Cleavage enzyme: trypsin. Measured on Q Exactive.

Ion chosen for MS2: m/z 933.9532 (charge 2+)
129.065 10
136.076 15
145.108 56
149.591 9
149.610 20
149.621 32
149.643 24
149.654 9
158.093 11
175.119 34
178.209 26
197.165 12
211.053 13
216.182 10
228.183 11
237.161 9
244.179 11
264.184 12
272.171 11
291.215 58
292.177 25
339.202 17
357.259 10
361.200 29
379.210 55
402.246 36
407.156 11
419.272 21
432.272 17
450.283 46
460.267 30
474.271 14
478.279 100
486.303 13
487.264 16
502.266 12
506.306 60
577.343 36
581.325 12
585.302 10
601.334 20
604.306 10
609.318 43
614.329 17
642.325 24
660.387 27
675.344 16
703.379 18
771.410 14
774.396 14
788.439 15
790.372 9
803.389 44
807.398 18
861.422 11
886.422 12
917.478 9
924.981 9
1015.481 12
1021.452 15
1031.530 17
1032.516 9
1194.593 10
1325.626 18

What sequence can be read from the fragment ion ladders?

With m/z 933.9532 and charge 2+, the precursor has a neutral mass of 1865.892 Da.

y ions read from the C-terminal end; the starting point is water plus a proton (19.018):
y1 291.215: +272.197 = K(+144.10)
y2 419.272: +128.057 = Q
y3 506.306: +87.034 = S
y4 577.343: +71.037 = A
MH+ exceeds the last y ion by 1289.56, corresponding to a gap (residues unknown)

b ions, from the N-terminus, starting at a proton (1.007):
b1 292.177: +291.170 = F with the terminal +144.10
b2 379.210: +87.033 = S
b3 478.279: +99.069 = V
b4 609.318: +131.039 = M
b6 886.422: +277.104 = a gap (could be N + Y, in either order)

Joining the ladders at b 886.422 and y 577.343: 404.14 = a gap (residues unknown)

These steps get as far as (+144.10)-FSVM{277.104}{404.14}ASQK(+144.10), leaving the gaps open.

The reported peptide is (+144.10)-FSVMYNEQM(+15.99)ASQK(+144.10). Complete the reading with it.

277.104 = YN (calculated 277.106)
404.14 = EQM(+15.99) (calculated 404.137)
The whole peptide comes to 1865.890 Da, against 1865.892 measured.

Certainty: almost certain
Marked peaks:
291.215: y1
419.272: y2
506.306: y3
577.343: y4
292.177: b1
379.210: b2
478.279: b3
609.318: b4
886.422: b6
402.246: y2-NH3
788.439: y6-CH4SO
917.478: y7-CH4SO
1031.530: y8-CH4SO
1194.593: y9-CH4SO
1325.626: y10-CH4SO
361.200: b2-H2O
460.267: b3-H2O
264.184: a1
450.283: a3
581.325: a4
407.156: YNE internal
136.076: immonium Y
145.108: cleaved tag